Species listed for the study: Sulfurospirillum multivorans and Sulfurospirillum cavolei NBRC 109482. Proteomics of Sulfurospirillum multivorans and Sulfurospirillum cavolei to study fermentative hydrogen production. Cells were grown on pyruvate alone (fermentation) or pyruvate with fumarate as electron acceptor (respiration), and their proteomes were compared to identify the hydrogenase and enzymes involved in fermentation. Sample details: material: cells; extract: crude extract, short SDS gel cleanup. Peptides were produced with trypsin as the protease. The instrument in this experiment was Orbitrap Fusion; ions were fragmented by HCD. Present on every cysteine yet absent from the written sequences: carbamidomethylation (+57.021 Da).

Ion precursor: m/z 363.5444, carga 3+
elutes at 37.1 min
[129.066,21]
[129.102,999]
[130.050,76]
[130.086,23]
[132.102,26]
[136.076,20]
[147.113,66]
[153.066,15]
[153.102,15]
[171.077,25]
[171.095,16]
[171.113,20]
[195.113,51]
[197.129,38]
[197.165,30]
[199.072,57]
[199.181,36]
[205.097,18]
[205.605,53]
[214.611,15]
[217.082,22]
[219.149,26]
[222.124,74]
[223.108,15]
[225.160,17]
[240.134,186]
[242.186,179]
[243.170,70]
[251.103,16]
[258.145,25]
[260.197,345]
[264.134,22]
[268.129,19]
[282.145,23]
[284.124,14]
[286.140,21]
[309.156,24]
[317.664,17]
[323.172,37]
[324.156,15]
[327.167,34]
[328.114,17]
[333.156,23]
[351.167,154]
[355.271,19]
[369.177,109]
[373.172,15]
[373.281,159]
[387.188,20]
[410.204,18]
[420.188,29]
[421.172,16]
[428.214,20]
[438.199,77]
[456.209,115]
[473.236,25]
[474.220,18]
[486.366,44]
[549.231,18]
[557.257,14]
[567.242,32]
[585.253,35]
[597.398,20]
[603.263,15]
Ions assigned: y1 +I (132.102) | y2 +K (260.197) | y3 +L (373.281) | y4 +L (486.366) | b2 +EK (258.145) | b3 +E (387.188) | b4 +S (474.220) | b5 +E (603.263) | y2-H2O (242.186) | y2-NH3 (243.170) | y3-H2O (355.271) | y5-H2O (597.398) | b2-H2O (240.134) | b3-H2O (369.177) | b4-H2O (456.209) | b5-H2O (585.253)
Putative peptide: EKESELLKI, probability 0.99
Modifications: none; Chemical formula: C48H85N11O17; Precursor mass error: -1.0 ppm; Explained intensity: 36%; Bonds covered: 7 of 8; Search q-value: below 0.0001; Protein match: Ribosome-recycling factor (frr, A0AA86AQA5); Protein positions: 178-186; Stretches of unproven order: E1-K2